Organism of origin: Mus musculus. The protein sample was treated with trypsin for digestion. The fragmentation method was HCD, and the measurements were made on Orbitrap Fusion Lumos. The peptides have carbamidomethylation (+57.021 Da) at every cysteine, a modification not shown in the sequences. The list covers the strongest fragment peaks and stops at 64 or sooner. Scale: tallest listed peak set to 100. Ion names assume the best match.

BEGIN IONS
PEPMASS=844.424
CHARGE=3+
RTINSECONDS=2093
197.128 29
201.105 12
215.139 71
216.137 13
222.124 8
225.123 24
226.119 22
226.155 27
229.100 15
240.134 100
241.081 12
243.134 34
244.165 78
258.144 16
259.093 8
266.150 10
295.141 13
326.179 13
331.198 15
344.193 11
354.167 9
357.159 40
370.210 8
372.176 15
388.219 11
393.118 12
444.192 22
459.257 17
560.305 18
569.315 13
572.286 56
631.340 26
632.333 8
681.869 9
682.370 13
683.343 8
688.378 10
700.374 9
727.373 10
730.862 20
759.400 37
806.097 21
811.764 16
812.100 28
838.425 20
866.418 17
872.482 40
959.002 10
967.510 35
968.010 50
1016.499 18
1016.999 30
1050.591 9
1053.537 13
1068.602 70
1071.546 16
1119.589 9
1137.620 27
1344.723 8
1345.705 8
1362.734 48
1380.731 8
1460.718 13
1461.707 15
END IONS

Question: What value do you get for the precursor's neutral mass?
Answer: 2530.250 Da. Working: subtract the proton mass 1.00728 from the m/z, then multiply by 3.

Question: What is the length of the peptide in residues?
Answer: Peptide length = 23 residues.

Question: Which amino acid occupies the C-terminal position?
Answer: Lysine [K].

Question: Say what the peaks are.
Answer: 244.17 -> y2, 331.20 -> y3, 388.22 -> y4, 459.26 -> y5, 560.31 -> y6, 631.34 -> y7, 759.40 -> y8, 872.48 -> y9, 1068.60 -> y11, 1460.72 -> y14, 730.86 -> y14^2, 838.43 -> y16^2, 1016.50 -> y19^2, 243.13 -> b2, 372.18 -> b3, 1071.55 -> b9, 226.16 -> y2-18, 370.21 -> y4-18, 1050.59 -> y11-18, 1137.62 -> y12-98, 569.32 -> y12-98^2, 1362.73 -> y14-98, 681.87 -> y14-98^2, 967.51 -> y19-98^2, 225.12 -> b2-18, 354.17 -> b3-18, 1053.54 -> b9-18, 683.34 -> b12-98^2, 215.14 -> a2, 811.76 -> precursor-98^3, 197.13 -> internal-PV, 201.11 -> internal-PM-28, 216.14 -> internal-SK, 226.12 -> internal-PQ, 229.10 -> internal-PM, 240.13 -> internal-EK-18, 258.14 -> internal-EK, 344.19 -> internal-QSK, 357.16 -> internal-PMQ, 393.12 -> internal-PQS(ph), 444.19 -> internal-PMQS, 572.29 -> internal-PMQSK, 682.37 -> y14-98^2 M+1, 812.10 -> precursor-98^3 M+1, 968.01 -> y19-98^2 M+1, 1017.00 -> y19^2 M+1

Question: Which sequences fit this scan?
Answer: ELEKPMQSKPQS(ph)PVIQATAGSPK [secure, 99%]

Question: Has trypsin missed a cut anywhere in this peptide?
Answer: It has none.

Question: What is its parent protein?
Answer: Brefeldin A-inhibited guanine nucleotide-exchange protein 2 (Arfgef2, A2A5R2), residues 207 to 229.